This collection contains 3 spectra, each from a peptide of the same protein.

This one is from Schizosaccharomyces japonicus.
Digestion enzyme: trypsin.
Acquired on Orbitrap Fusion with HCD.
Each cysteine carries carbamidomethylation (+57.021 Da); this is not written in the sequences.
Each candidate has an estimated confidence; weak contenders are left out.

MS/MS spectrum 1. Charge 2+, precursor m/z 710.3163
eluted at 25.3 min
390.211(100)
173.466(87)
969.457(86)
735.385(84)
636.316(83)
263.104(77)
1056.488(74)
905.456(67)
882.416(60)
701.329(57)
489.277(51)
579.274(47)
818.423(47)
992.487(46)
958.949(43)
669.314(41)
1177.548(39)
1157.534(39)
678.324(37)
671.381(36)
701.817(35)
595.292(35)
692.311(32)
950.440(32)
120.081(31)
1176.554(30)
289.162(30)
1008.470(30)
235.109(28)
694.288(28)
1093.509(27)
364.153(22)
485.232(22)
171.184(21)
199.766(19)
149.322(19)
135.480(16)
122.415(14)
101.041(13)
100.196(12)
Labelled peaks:
y3 +GGR 289.162
y4 +T 390.211
y5 +V 489.277
y6 +M(+15.99) 636.316
y7 +V 735.385
y8 +M(+15.99) 882.416
y9 +S 969.457
y9^2+ 485.232
y10 +S 1056.488
y11 +T 1157.534
y11^2+ 579.274
b2 +FD 263.104
b3 +T 364.153
y8-64 818.423
y9-64 905.456
y10-64 992.487
a2 235.109
prec-64^2+ 678.324
prec-17^2+ 701.817
imm. F 120.081
Proposed peptide: FDTSSM(+15.99)VM(+15.99)VTGGR, 99%

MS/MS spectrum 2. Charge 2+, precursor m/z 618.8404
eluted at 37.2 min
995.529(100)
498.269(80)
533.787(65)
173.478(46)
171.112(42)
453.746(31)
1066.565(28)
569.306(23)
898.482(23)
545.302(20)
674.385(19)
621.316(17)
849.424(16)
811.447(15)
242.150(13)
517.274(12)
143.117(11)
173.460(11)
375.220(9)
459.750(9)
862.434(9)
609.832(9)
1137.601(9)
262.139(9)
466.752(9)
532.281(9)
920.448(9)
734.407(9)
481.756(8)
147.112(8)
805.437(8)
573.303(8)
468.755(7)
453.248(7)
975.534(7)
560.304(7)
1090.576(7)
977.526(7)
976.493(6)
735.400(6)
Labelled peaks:
y1 +K 147.112
y2 +D 262.139
y3 +L 375.220
y5 +WL 674.385
y6 +H 811.447
y7 +S 898.482
y8 +P 995.529
y8^2+ 498.269
y9 +A 1066.565
y9^2+ 533.787
y10 +A 1137.601
y10^2+ 569.306
b2 +VA 171.112
b3 +A 242.150
b9 975.534
b10 +D 1090.576
y8-18 977.526
y10-18^2+ 560.304
a2 143.117
prec-18^2+ 609.832
internal-PSHWL 621.316
Proposed peptide: VAAPSHWLLDK, 99%

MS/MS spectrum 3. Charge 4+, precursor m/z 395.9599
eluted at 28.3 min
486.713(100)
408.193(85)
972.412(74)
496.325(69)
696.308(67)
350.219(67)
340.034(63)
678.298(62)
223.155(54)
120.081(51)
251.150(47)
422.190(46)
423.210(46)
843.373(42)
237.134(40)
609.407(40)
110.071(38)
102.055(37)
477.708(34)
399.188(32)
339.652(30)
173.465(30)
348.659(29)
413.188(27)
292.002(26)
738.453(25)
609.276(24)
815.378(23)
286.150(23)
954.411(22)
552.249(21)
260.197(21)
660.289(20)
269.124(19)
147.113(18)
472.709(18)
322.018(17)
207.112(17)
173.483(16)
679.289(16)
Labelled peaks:
y1 +K 147.113
y2 +I 260.197
y4 +VH 496.325
y5 +I 609.407
y6 +E 738.453
b2 +ER 286.150
b3 +H 423.210
b4 +E 552.249
b5 +G 609.276
b6 +S 696.308
b6^2+ 348.659
b7 +F 843.373
b7^2+ 422.190
b8 +E 972.412
b8^2+ 486.713
b2-17 269.124
b6-18 678.298
b6-17 679.289
b6-18^2+ 339.652
b7-18^2+ 413.188
b8-18 954.411
b8-18^2+ 477.708
a1 102.055
a7 815.378
internal-HI-28 223.155
internal-VH 237.134
internal-HI 251.150
internal-IVH 350.219
imm. H 110.071
imm. F 120.081
Proposed peptide: ERHEGSFEIVHIK, 98%

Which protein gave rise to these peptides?
40S ribosomal protein S4 (rps402, B6K6J1).

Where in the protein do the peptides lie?
VAAPSHWLLDK (12-22), FDTSSMVMVTGGR (175-187), ERHEGSFEIVHIK (199-211).

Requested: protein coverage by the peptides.
Covered residues: 37/262 (14%).